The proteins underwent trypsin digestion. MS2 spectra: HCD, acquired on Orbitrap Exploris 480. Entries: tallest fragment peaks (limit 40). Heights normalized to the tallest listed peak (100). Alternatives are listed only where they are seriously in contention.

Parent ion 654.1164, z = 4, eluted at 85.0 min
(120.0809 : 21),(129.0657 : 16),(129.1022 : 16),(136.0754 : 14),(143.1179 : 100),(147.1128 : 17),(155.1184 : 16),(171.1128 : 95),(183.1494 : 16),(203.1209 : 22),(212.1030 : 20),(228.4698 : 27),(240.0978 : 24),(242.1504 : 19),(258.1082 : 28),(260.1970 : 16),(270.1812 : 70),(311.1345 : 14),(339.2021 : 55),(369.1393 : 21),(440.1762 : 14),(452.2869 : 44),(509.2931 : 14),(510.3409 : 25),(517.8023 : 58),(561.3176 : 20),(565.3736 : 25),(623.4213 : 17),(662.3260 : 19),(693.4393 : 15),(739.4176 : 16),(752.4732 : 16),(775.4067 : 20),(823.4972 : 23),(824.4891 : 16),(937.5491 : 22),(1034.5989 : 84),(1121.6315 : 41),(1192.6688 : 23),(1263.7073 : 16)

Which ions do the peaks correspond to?
147.1128 (y_1 +K) | 260.1970 (y_2 +L) | 510.3409 (y_4 +HI) | 623.4213 (y_5 +I) | 752.4732 (y_6 +E) | 823.4972 (y_7 +A) | 937.5491 (y_8 +N) | 1034.5989 (y_9 +P) | 517.8023 (y_9^2) | 1121.6315 (y_10 +S) | 561.3176 (y_10^2) | 1192.6688 (y_11 +A) | 1263.7073 (y_12 +A) | 171.1128 (b_2 +AV) | 270.1812 (b_3 +V) | 739.4176 (b_7) | 129.1022 (y_1-H2O) | 509.2931 (y_9-NH3^2) | 143.1179 (a_2) | 212.1030 (PN internal) | 240.0978 (QE-H2O internal) | 242.1504 (LQ internal) | 258.1082 (QE internal) | 339.2021 (PLQ internal) | 452.2869 (PLQL internal) | 565.3736 (PLQLI internal) | 662.3260 (PNAEIH internal)

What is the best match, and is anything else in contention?
- AVVMPLQLIQEQAASPNAEIHILK (prob. 99%)

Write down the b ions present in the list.
b2, b3 and b7.

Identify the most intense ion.
The peak at m/z 143.1179 is the ion a_2, which here means the first 2 residues (AV), charge 1+, minus CO.

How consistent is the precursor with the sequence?
m/z calculated: 654.1163. Resulting error: +0.2 ppm.

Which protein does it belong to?
Kinesin-like protein KIF22 (KIF22, Q14807), residues 529 to 552.